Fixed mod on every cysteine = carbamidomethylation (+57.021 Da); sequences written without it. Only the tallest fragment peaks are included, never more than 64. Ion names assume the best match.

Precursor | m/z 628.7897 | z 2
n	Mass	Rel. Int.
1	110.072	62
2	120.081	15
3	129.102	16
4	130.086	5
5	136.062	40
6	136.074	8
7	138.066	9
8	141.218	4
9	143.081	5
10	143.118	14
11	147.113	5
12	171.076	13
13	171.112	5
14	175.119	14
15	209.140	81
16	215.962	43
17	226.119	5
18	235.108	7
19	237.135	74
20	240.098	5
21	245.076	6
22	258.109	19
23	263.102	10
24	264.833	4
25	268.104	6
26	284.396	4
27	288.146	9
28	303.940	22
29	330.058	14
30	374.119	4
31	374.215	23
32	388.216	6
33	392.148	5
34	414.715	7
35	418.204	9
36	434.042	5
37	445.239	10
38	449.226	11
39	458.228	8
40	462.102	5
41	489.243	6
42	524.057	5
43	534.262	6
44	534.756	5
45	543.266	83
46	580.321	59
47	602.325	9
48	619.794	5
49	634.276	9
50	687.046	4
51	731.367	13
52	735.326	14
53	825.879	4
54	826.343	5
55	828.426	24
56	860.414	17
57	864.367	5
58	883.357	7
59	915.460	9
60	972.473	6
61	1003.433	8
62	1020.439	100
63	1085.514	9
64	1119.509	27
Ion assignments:
110.072 H immonium
175.119 y(1)
209.140 a(2)
237.135 b(2)
374.215 y(3)
489.243 y(4)
602.325 y(5)
731.367 y(6)
860.414 y(7)
883.357 b(7)
1020.439 y(8)
1119.509 y(9)
Top candidate: HVCEELDAQR
How sure: near certain
Lower-ranked matches: none found
Modifications: only the fixed ones
Theoretical neutral mass: 1255.5615 Da
Mass error: +2.6 ppm
Intensity explained: 41%
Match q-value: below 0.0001
Protein's organism: Mus musculus
Residues whose order the peaks leave open: A8-Q9

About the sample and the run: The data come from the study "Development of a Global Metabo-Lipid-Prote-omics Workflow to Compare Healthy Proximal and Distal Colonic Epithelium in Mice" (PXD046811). The sample material stems from Mus musculus. Experimental condition: genotype: wild type; health: healthy. Protease for the digest: trypsin. Instrument and fragmentation method: Q Exactive HF-X, HCD.